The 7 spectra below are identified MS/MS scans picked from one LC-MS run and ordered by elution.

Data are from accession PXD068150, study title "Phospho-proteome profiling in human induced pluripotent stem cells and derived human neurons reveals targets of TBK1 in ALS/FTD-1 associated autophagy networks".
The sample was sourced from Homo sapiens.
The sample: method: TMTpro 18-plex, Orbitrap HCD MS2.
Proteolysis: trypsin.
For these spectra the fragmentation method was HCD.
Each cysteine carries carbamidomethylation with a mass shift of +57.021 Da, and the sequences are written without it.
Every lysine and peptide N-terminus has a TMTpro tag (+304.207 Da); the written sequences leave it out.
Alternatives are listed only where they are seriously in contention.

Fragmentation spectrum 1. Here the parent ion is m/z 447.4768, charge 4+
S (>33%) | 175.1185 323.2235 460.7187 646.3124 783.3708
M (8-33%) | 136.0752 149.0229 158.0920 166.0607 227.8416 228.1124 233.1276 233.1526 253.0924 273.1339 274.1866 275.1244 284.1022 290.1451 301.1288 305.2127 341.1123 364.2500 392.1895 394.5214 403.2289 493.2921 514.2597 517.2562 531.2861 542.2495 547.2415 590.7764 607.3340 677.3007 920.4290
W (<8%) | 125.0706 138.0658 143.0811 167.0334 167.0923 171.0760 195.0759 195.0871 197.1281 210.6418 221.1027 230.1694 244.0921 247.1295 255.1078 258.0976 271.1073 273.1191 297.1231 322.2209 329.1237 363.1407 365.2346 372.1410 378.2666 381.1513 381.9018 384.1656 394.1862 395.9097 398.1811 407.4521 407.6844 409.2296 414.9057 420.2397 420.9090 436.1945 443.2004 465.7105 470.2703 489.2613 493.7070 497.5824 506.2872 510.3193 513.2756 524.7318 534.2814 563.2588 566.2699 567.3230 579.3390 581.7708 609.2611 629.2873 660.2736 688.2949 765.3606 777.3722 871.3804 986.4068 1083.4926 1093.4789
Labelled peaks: y1+ at 175.1185, y6+ at 783.3708, y5+ at 646.3124, y7++ at 460.7187, y4+ at 531.2861, int YH at 301.1288, y6++ at 392.1895, Imm-Y at 136.0752, y9++ at 590.7764, b2+ at 493.2921, y7+ at 920.4290, y3+ at 403.2289, y4-NH3+ at 514.2597, int YH-CO at 273.1339, y8++ at 542.2495, int HD at 253.0924, int HH at 275.1244, y2+ at 290.1451, y1-NH3+ at 158.0920, y9+++ 13C at 394.5214, tag ion at 305.2127, b3+ at 607.3340, y9+++ at 394.1862, y2-NH3+ at 273.1191, int PYH at 398.1811, int DQ at 244.0921, a1+ at 378.2666, int HDQ at 381.1513, int HH-CO at 247.1295, y8+ at 1083.4926, y4-H2O+ at 513.2756, y5-NH3+ at 629.2873, y6-H2O+ at 765.3606, y9-H2O++ at 581.7708, a3+ at 579.3390
Candidates:
- TSNPYHHDQLDR: secure, 99%
Share of listed intensity explained: 52%
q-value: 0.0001
Order not shown by the fragments: T1-S2

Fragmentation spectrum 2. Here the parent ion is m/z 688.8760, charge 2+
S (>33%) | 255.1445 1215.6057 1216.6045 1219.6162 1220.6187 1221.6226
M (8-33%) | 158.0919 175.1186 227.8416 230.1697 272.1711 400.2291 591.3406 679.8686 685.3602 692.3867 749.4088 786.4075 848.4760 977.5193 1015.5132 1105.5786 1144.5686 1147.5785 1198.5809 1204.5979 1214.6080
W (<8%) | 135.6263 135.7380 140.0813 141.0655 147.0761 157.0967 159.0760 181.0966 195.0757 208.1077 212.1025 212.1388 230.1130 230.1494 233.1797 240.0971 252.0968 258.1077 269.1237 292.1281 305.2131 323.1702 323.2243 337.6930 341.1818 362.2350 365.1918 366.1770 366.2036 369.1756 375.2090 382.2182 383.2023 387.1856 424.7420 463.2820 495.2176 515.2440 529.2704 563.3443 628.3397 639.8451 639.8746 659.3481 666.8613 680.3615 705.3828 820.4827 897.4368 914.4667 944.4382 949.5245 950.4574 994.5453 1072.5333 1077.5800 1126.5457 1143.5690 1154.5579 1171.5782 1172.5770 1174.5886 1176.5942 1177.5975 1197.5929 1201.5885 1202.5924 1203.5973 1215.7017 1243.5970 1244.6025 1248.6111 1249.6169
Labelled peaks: y2-NH3+ at 255.1445, y3+ at 400.2291, b7+ at 977.5193, b5+ at 749.4088, y2+ at 272.1711, y1+ at 175.1186, b6+ at 848.4760, b8+ at 1105.5786, y7+ at 786.4075, y6+ at 685.3602, b3+ at 591.3406, y1-NH3+ at 158.0919, precursor-H2O++ at 679.8686, b4+ at 692.3867, y9+ at 1015.5132, b1+ at 362.2350, b2+ at 463.2820, y8+ at 914.4667, a6+ at 820.4827, precursor-NH3++ at 680.3615, y3-NH3+ at 383.2023, y3-H2O+ at 382.2182, tag ion at 305.2131, y4+ at 529.2704, a3+ at 563.3443, int TGVE at 387.1856, a8+ at 1077.5800, y8-NH3+ at 897.4368, y5+ at 628.3397, a7+ at 949.5245
Candidates:
- GTQTGVEQPR: secure, 99%
Share of listed intensity explained: 30%
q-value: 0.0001
Order not shown by the fragments: none

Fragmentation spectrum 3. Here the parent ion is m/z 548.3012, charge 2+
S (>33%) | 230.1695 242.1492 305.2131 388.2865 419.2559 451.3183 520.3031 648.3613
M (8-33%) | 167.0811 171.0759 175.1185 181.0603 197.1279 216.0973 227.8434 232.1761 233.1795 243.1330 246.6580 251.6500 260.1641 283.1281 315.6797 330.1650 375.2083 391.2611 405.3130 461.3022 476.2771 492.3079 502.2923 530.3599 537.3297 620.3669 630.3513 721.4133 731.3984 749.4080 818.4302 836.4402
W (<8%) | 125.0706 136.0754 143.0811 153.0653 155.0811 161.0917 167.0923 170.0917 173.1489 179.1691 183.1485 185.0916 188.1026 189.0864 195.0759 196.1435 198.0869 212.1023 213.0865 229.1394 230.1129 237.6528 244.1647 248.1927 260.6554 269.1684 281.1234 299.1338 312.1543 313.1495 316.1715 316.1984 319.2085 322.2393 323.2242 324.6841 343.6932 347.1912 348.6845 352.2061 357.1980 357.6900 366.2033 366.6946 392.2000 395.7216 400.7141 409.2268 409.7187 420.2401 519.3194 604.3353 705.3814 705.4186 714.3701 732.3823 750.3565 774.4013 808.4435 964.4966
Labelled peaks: b3+ at 648.3613, tag ion at 305.2131, b1+ at 419.2559, b2+ at 520.3031, y2-H2O+ at 242.1492, y2-NH3+ at 243.1330, b4+ at 749.4080, a3+ at 620.3669, b5-H2O+ at 818.4302, b2-H2O+ at 502.2923, b4-H2O+ at 731.3984, b5+ at 836.4402, a2+ at 492.3079, a1+ at 391.2611, y3-NH3+ at 330.1650, a4+ at 721.4133, b3-H2O+ at 630.3513, a5+ at 808.4435, b6+ at 964.4966, b4-NH3+ at 732.3823, y3+ at 347.1912
Candidates:
- NTQTSQI: secure, 99%
Share of listed intensity explained: 41%
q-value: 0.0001
Order not shown by the fragments: none

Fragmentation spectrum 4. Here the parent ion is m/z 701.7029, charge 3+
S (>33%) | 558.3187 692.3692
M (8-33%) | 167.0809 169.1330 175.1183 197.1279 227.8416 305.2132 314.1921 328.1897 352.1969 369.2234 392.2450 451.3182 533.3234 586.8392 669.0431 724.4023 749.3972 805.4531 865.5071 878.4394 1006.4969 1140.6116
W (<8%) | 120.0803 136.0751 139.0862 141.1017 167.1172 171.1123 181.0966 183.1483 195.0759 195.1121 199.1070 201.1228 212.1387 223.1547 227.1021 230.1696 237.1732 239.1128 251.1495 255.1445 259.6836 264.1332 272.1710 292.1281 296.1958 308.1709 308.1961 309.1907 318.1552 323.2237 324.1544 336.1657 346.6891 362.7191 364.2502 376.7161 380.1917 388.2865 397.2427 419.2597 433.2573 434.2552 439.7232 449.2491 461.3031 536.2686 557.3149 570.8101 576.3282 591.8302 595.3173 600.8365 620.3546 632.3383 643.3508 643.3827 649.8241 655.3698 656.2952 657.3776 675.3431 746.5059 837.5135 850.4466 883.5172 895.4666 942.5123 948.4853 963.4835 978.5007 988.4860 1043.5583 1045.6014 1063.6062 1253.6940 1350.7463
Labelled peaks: y6+ at 692.3692, b3-H3PO4+ at 558.3187, y3+ at 369.2234, y10+ at 1140.6116, b1+ at 392.2450, b6-H3PO4+ at 865.5071, y1+ at 175.1183, y7+ at 805.4531, y3-NH3+ at 352.1969, y13++ at 724.4023, tag ion at 305.2132, precursor-H3PO4+++ at 669.0431, b9-H3PO4++ at 600.8365, int PTH at 336.1657, y6-NH3+ at 675.3431, y5+ at 595.3173, int PPE at 324.1544, y8+ at 942.5123, int LPTH at 449.2491, b10-H3PO4++ at 657.3776, y2-NH3+ at 255.1445, b6+ at 963.4835, b9++ at 649.8241, y9+ at 1043.5583, b8-H3PO4+ at 1063.6062, int HI-CO at 223.1547, int PP at 195.1121, int PE at 227.1021, int PT at 199.1070, y6++ at 346.6891, b4-H3PO4+ at 655.3698, int PTH-H2O at 318.1552, int HI at 251.1495, y10++ at 570.8101, a2+ at 461.3031, int PT-CO at 171.1123, int PP-CO at 167.1172, y12+ at 1350.7463, int PPL at 308.1961, y11+ at 1253.6940, int PT-H2O at 181.0966, int PPLPTH at 643.3508, a1+ at 364.2502, int TH at 239.1128, y2+ at 272.1710, b3+ at 656.2952
Candidates:
- SPS[Phospho]PPLPTHIPPEPPR: secure, 98%
Share of listed intensity explained: 58%
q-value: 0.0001
Order not shown by the fragments: P2-S3, P12-E13

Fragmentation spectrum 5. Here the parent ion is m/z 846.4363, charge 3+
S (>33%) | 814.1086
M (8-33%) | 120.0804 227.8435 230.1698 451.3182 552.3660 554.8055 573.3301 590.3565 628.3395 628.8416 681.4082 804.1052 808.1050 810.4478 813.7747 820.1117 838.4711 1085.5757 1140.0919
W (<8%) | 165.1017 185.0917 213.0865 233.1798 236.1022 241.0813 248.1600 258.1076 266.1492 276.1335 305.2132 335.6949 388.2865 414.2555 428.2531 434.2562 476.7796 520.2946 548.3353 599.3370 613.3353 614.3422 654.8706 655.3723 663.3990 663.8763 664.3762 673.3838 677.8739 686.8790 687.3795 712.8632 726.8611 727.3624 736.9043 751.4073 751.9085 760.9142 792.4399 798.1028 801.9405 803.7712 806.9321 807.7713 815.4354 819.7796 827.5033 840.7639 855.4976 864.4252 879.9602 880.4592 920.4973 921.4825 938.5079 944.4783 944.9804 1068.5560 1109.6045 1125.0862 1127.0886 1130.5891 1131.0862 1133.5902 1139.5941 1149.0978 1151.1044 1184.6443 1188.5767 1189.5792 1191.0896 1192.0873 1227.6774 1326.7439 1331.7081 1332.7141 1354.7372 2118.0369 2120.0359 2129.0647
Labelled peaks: precursor-H3PO4+++ at 813.7747, Imm-F at 120.0804, y2+ at 552.3660, y1+ at 451.3182, y4+ at 810.4478, y3+ at 681.4082, b8-H3PO4++ at 554.8055, y6+ at 1085.5757, b5-NH3+ at 838.4711, b9-H3PO4++ 13C at 628.8416, b2+ at 590.3565, b2-NH3+ at 573.3301, b9-H3PO4++ at 628.3395, y5+ at 938.5079, b10-H3PO4++ at 677.8739, tag ion at 305.2132, y3-NH3+ at 664.3762, b1+ at 434.2562, b5+ at 855.4976, b12-H3PO4++ at 815.4354, y5-NH3+ at 921.4825, b11-H3PO4++ 13C at 751.9085, b5++ at 428.2531, a5+ at 827.5033, y4-H2O+ at 792.4399, b14-H3PO4++ 13C at 944.9804, b3-NH3++ at 335.6949, int FQ at 276.1335, b11-H3PO4++ at 751.4073, int PPA at 266.1492, y8+ 13C at 1332.7141, y3-H2O+ at 663.3990, b10++ 13C at 727.3624, b10++ at 726.8611, precursor-NH3+++ at 840.7639, b10-H3PO4+ at 1354.7372, y8+ at 1331.7081, b6++ at 476.7796, y6-NH3+ at 1068.5560, b8-H2O+ at 1188.5767, y7+ at 1184.6443, b14-H3PO4++ at 944.4783, b13-H3PO4++ at 879.9602, b7++ at 520.2946, b12++ at 864.4252, int PS at 185.0917, y5-H2O+ at 920.4973, int QE at 258.1076
Candidates:
- ERPPAPSS[Phospho]FVFQEETK: probable, 90%
- ERPPAPS[Phospho]SFVFQEETK: outside chance, 5%
Same sequence; the site is what is uncertain.
Share of listed intensity explained: 47%
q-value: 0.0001
Order not shown by the fragments: P3-A5

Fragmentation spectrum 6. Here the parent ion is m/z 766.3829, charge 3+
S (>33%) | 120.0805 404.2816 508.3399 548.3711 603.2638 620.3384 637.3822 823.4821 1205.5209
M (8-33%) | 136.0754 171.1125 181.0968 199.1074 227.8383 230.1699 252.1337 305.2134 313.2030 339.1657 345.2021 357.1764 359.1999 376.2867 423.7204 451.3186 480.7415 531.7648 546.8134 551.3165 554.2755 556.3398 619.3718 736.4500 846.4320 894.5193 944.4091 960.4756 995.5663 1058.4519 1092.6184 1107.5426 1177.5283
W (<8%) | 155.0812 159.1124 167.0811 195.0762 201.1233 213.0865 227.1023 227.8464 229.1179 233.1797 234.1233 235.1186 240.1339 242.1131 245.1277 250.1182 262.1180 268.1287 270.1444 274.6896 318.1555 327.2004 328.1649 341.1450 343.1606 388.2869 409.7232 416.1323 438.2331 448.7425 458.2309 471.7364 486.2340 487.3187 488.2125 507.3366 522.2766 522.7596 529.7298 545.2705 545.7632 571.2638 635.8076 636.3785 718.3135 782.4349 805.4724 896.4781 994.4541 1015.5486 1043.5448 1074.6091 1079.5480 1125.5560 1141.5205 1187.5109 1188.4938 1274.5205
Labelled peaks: y3+ at 637.3822, y2+ at 508.3399, b7+ at 1205.5209, b1+ at 404.2816, Imm-F at 120.0805, y5+ at 823.4821, y1+ at 451.3186, int PT-H2O at 181.0968, b7-H3PO4+ at 1107.5426, y8+ at 1092.6184, y4+ at 736.4500, b6+ at 1058.4519, int PT at 199.1074, int PT-CO at 171.1125, b6-H3PO4+ at 960.4756, tag ion at 305.2134, int PTA-H2O at 252.1337, y6+ at 894.5193, a1+ at 376.2867, b2+ at 551.3165, b5+ at 944.4091, y3-H2O+ at 619.3718, y8++ at 546.8134, int PTAS at 357.1764, a7+ at 1177.5283, b5-H3PO4+ at 846.4320, y7+ at 995.5663, int PTA at 270.1444, int NF-CO at 234.1233, int VE at 229.1179, b6-CH4SO+ at 994.4541, b7-CH4SO+ at 1141.5205, int PE at 227.1023, y5-H2O+ at 805.4724, y8-H2O+ at 1074.6091, b2-CH4SO+ at 487.3187, b3+ at 718.3135, b7-H2O+ at 1187.5109, int PEN at 341.1450, int NF at 262.1180, int VE-CO at 201.1233, int FP at 245.1277, b7-NH3+ at 1188.4938, int PENF at 488.2125
Candidates:
- VM[Oxidation]S[Phospho]PENFPTASVEGK: secure, 99%
Share of listed intensity explained: 61%
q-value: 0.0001
Order not shown by the fragments: P4-E5

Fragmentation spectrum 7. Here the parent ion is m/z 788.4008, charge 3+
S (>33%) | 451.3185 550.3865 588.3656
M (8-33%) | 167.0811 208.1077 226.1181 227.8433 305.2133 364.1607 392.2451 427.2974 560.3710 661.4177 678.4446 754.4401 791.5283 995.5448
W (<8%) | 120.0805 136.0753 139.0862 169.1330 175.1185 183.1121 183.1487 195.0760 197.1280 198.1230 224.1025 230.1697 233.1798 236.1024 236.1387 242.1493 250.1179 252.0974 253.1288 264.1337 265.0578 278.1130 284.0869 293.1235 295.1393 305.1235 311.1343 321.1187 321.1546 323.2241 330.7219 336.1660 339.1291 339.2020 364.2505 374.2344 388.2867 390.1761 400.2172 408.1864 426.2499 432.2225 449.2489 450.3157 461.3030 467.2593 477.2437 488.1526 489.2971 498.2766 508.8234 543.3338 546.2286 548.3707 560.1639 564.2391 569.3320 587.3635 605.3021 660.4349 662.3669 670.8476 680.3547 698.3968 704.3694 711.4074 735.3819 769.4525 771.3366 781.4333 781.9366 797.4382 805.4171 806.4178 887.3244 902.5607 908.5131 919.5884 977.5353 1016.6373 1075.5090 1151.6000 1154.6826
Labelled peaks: b3+ at 588.3656, y1+ at 451.3185, y2+ at 550.3865, a3+ at 560.3710, y3+ at 678.4446, b1+ at 392.2451, y4+ at 791.5283, int PQ at 226.1181, b5-H3PO4+ at 754.4401, y3-NH3+ at 661.4177, tag ion at 305.2133, b8-H3PO4+ at 995.5448, y6++ at 508.8234, y6+ at 1016.6373, b8-H2O+ at 1075.5090, int PV-CO at 169.1330, y3-H2O+ at 660.4349, y5+ at 919.5884, int PQL at 339.2020, b7-H3PO4+ at 908.5131, y5-NH3+ at 902.5607, int QL at 242.1493, int PV at 197.1280, b2+ at 489.2971, int PQLQ at 467.2593, a1+ at 364.2505, y7-H3PO4++ at 543.3338, int PS[Phospho] at 265.0578, int PQ-CO at 198.1230, a2+ at 461.3030
Candidates:
- SPVPS[Phospho]PGSSS[Phospho]PQLQVK: probable, 95%
Share of listed intensity explained: 60%
Order not shown by the fragments: P4-S10